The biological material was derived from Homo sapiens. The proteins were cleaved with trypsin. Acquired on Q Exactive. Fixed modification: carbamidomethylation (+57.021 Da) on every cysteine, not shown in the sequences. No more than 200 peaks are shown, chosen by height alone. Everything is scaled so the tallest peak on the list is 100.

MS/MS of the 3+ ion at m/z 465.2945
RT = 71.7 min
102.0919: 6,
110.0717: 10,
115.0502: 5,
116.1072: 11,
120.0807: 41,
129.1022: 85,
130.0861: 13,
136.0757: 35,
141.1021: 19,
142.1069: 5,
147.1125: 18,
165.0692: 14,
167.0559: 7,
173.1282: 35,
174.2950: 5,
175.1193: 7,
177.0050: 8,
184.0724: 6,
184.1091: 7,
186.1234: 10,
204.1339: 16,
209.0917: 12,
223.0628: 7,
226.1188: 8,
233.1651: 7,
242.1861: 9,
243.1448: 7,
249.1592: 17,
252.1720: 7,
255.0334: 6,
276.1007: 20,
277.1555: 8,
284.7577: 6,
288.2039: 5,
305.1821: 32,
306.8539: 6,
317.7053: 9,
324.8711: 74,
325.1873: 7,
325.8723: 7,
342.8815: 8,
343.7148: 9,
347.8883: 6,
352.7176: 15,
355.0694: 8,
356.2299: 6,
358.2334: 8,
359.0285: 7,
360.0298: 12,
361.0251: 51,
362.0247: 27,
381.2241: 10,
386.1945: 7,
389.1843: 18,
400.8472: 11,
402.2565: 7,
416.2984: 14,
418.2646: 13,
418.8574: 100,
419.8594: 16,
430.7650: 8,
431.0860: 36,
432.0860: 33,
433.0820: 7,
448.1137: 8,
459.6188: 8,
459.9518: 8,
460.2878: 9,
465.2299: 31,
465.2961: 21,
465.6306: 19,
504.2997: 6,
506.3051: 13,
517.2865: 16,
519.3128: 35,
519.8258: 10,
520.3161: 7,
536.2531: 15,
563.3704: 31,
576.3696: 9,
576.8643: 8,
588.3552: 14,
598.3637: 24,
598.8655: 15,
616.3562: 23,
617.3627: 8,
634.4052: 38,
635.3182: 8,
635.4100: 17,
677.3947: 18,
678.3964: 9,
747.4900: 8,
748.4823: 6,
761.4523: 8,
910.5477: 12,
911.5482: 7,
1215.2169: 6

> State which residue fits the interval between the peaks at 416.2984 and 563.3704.
They sit 147.0720 apart, and that matches phenylalanine (F) (residue mass 147.0684).

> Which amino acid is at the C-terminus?
K, that is, lysine.

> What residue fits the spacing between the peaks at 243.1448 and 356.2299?
Gap of 113.0851 observed, consistent with residue mass 113.0841 for leucine or isoleucine (L/I).

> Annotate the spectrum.
  147.1125 y1 +K
  416.2984 y3 +LR
  563.3704 y4 +F
  634.4052 y5 +A
  317.7053 y5 2+
  747.4900 y6 +L
  910.5477 y7 +Y
  519.8258 y8 2+ +K
  576.3696 y9 2+ +L
  243.1448 b2 +NK
  356.2299 b3 +L
  129.1022 y1-H2O
  130.0861 y1-NH3
  226.1188 b2-NH3
  459.6188 precursor-NH3 3+
  465.2961 precursor 3+
  120.0807 imm. F
  136.0757 imm. Y
  459.9518 precursor-NH3 3+ isotope
  460.2878 precursor-NH3 3+ 2nd isotope
  465.6306 precursor 3+ isotope
  635.4100 y5 isotope
  911.5482 y7 isotope

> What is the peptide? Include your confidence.
NKLKYLAFLRK (0.99)